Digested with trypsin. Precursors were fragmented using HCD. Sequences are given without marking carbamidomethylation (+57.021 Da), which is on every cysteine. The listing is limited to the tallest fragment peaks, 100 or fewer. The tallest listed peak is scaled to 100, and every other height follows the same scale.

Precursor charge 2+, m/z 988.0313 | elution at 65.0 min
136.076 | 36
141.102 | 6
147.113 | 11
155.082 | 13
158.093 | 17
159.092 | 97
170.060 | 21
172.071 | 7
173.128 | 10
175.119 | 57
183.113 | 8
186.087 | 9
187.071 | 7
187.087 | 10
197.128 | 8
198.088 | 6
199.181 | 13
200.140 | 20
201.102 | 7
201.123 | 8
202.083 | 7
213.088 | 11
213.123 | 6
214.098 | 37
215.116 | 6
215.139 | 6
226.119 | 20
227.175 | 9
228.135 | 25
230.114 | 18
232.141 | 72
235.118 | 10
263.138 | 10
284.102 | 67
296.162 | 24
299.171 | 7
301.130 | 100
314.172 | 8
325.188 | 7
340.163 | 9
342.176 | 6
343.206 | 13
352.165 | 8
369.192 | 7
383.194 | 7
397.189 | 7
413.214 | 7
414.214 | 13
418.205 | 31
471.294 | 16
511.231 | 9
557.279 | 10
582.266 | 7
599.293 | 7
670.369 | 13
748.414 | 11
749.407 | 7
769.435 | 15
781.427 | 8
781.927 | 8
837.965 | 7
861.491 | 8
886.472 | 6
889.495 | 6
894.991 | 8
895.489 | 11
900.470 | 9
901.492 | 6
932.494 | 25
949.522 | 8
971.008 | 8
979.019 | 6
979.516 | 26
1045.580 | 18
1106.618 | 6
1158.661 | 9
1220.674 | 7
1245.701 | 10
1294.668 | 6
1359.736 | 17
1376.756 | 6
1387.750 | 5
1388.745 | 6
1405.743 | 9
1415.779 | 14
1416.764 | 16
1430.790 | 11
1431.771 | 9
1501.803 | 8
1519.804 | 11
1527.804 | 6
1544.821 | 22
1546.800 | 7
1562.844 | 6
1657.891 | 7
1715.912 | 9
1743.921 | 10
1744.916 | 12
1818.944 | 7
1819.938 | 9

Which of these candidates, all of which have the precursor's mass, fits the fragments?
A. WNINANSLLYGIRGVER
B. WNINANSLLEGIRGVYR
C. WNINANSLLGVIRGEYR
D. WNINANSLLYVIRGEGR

D

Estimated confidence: high, 99%
Peaks accounted for:
ion	m/z
Y immonium	136.076
y1-17	158.093
W immonium	159.092
int. SL-28	173.128
y1	175.119
int. SL-18	183.113
int. NA	186.087
int. GE	187.071
int. LL-28	199.181
int. NI-28	200.140
int. SL	201.123
int. NS	202.083
y2-17	215.116
int. LL	227.175
int. NI	228.135
y2	232.141
int. YV	263.138
b2-17	284.102
int. INA	299.171
b2	301.130
int. NIN	342.176
b3-17	397.189
int. NINA	413.214
b3	414.214
y4	418.205
b4-17	511.231
y5-17	557.279
b5-17	582.266
b5	599.293
y6-17	670.369
y7-17	769.435
y14^2	781.427
y14^2 M+1	781.927
y15^2	837.965
y16-17^2	886.472
y16^2	894.991
y16^2 M+1	895.489
y8-17	932.494
y8	949.522
precursor-18^2	979.019
precursor-17^2	979.516
y9-17	1045.580
y10-17	1158.661
y11-17	1245.701
y12-17	1359.736
y12	1376.756
y14-17	1544.821
y15-17	1657.891
b15	1743.921
b15 M+1	1744.916